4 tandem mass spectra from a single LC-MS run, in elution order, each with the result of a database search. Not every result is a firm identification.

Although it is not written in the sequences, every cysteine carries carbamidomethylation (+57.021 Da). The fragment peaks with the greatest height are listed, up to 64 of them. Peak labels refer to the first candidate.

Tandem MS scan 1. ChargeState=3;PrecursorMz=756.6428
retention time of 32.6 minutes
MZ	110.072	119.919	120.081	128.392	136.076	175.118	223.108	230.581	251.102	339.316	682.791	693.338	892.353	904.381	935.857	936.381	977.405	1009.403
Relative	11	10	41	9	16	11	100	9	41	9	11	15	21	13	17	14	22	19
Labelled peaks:
175.12: y1+
693.34: y7+
682.79: y13++
892.35: y17++
1009.40: y19++
251.10: b2+
977.41: y19-CH4SO++
223.11: a2+
110.07: immonium H
120.08: immonium F
136.08: immonium Y
Potential peptides:
* SYFSCTSAHTCTGDGTAM(ox)AAR (good)
PTMs: oxidation on M18 | Calculated monoisotopic mass: 2266.9042 Da | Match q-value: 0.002 | Observed mass: 2266.907 Da

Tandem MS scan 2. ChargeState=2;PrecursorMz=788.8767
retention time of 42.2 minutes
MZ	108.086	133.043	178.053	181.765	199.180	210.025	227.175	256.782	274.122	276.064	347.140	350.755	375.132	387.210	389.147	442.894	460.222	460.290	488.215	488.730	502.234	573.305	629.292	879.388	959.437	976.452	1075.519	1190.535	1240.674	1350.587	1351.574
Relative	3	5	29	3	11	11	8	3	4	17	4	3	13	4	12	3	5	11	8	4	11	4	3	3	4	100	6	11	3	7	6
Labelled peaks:
460.29: y4+
879.39: y8+
976.45: y9+
488.73: y9++
1075.52: y10+
1190.54: y11+
1350.59: y12+
227.18: b2+
387.21: b3+
502.23: b4+
959.44: y9-NH3+
199.18: a2+
274.12: internal LC
276.06: internal CD
375.13: internal CDV
389.15: internal LCD
488.22: internal LCDV
133.04: immonium C(cam)
Potential peptides:
* ILCDVPCSGDATLR (good)
PTMs: only the fixed ones | Calculated monoisotopic mass: 1575.7385 Da | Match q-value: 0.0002 | Observed mass: 1575.739 Da

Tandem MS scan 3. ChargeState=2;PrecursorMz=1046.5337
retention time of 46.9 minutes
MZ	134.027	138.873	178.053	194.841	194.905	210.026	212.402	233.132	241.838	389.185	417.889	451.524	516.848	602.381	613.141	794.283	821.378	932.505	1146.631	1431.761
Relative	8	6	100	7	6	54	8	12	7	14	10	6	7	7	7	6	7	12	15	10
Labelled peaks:
602.38: y6+
932.51: y9+
1146.63: y11+
1431.76: y14+
389.19: b3+
233.13: a2+
Potential peptides:
* M(ox)IQASNGEVTITNDGATILK (good)
PTMs: oxidation on M1 | Calculated monoisotopic mass: 2091.0518 Da | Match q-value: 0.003 | Observed mass: 2091.053 Da

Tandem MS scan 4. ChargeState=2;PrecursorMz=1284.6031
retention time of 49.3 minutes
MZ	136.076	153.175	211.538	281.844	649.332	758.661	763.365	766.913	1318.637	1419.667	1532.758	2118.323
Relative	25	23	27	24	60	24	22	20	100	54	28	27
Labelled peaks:
649.33: y7+
763.37: y8+
1318.64: y13+
1419.67: y14+
1532.76: y15+
136.08: immonium Y
Potential peptides:
* EVYEGEVTELTPVETENPAGGYGK (tentative)
Observed mass: 2567.192 Da

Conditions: Peptides were generated by digestion with trypsin. For these measurements the instrument was Q Exactive and fragmentation was done by HCD.